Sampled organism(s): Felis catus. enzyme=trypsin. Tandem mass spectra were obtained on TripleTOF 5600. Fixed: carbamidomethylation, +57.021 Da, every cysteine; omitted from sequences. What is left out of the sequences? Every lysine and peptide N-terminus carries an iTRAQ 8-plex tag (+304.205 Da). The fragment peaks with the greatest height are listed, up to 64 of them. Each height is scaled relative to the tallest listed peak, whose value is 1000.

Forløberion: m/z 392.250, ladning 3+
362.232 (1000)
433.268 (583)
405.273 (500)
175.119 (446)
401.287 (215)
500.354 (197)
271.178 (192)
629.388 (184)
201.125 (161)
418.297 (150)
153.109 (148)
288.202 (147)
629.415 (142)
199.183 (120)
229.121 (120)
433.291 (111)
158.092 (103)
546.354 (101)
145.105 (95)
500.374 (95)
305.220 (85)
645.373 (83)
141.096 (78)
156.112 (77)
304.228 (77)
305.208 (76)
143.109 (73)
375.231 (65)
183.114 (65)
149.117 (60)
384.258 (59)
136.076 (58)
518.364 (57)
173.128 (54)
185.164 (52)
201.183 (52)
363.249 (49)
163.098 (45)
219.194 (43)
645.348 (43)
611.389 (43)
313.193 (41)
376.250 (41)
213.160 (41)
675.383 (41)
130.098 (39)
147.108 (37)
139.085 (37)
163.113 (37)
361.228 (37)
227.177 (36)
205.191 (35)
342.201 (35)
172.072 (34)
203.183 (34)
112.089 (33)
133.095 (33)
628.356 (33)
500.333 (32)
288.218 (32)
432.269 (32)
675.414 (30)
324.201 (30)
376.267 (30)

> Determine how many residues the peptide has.
8 residues.

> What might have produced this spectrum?
GAIEVLIR
How sure: 0.99

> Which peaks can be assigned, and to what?
158.092 = y1-NH3 | 175.119 = y1 | 185.164 = int(VL-CO) | 213.160 = int(VL) | 227.177 = int(LI) | 271.178 = y2-NH3 | 288.202 = y2 | 342.201 = int(IEV) | 362.232 = b1 | 384.258 = y3-NH3 | 401.287 = y3 | 405.273 = a2 | 433.268 = b2 | 500.354 = y4 | 518.364 = a3 | 546.354 = b3 | 611.389 = y5-H2O | 629.388 = y5